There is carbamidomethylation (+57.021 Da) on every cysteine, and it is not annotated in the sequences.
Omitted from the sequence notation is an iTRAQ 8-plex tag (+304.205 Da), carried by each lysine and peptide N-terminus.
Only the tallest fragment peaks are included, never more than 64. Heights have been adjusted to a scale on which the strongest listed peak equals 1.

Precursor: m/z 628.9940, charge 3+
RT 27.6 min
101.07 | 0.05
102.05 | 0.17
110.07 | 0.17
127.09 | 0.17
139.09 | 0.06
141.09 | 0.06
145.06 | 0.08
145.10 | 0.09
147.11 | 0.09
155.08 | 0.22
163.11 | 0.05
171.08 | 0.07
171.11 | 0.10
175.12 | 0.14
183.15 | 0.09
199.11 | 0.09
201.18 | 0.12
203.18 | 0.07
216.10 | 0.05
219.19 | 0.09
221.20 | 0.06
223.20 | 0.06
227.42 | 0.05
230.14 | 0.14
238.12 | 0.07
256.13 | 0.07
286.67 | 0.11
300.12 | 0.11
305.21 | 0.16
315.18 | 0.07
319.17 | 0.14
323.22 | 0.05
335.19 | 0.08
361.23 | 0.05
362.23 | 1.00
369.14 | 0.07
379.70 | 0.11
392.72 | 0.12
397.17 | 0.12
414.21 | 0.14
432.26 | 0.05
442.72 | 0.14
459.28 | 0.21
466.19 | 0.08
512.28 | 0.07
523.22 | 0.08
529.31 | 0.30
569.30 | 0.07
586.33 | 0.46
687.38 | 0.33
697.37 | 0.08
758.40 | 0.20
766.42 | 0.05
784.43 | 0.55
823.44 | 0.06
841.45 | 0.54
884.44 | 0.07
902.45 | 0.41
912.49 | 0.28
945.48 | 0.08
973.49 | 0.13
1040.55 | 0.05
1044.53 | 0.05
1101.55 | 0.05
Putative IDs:
- GPP(ox)GESGAAGPTGPIGSR - moderate
Neutral mass: 1883.960 Da
Peak identities:
- b1, 362.23
- y8, 784.43
- y9, 841.45
- y6, 586.33
- b7, 902.45
- y7, 687.38
- y5, 529.31
- y10, 912.49
- int. GP, 155.08
- b2, 459.28
- b5, 758.40
- imm. E, 102.05
- int. GP-CO, 127.09
- y3, 319.17
- y1, 175.12
- b8, 973.49
- int. PP(ox)GE, 397.17
- y8 2+, 392.72
- int. P(ox)GE, 300.12
- int. IG, 171.11
- int. PT, 199.11
- y7-H2O 2+, 335.19
- int. SG, 145.06
- int. GPT, 256.13
- int. GPT-H2O, 238.12
- y6-NH3, 569.30
- y5-NH3, 512.28
- int. P(ox)G, 171.08
- b7-H2O, 884.44
- y9-H2O, 823.44
- y12, 1040.55
- int. SGA, 216.10
- y8-H2O, 766.42
- b10, 1101.55
- y4, 432.26
- b9, 1044.53

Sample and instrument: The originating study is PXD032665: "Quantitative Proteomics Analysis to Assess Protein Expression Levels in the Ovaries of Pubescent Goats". Source species: Capra hircus. The sample: strain: Anhui white goat; material: ovary; itraq mix: prepubertal and pubertal ovaries. The digestion used trypsin. MS instrument: Q Exactive HF.